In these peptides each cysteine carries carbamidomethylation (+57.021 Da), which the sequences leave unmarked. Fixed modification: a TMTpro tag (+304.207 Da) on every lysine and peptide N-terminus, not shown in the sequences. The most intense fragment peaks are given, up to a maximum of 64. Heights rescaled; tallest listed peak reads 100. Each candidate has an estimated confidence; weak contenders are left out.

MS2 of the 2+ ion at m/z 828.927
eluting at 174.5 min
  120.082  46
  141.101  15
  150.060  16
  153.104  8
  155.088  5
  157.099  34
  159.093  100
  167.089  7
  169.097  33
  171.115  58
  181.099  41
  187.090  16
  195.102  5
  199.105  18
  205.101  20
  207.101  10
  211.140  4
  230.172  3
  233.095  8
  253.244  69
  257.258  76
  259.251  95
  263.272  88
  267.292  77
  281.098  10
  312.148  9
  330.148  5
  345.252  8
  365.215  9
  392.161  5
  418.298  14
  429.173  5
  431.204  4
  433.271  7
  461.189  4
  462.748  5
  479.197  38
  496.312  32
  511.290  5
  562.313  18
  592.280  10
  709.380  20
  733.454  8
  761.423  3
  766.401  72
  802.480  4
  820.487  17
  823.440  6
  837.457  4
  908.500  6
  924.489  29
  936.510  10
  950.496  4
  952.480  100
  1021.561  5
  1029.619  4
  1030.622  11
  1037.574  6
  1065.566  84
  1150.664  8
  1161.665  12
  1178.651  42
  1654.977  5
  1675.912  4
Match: QEFGWLLPTMM, leaning, 65%; else QEFGWILPTMM, doubtful, 35%
Observed mass: 1655.839 Da
Assignments, taking the likeliest candidate: F immonium (120.08), y1 (150.06), W immonium (159.09), y2 (281.10), internal PTM (330.15), b1 (433.27), y4-H2O (461.19), y4 (479.20), b2 (562.31), y5 (592.28), b3 (709.38), b4 (766.40), a5 (924.49), b5 (952.48), a6 (1037.57), b6 (1065.57), b7 (1178.65)

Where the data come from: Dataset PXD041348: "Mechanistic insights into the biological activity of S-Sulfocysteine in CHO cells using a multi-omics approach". Sample source (organism): Cricetulus griseus. Proteolytic enzyme: trypsin. Note that the instrument was timsTOF Pro.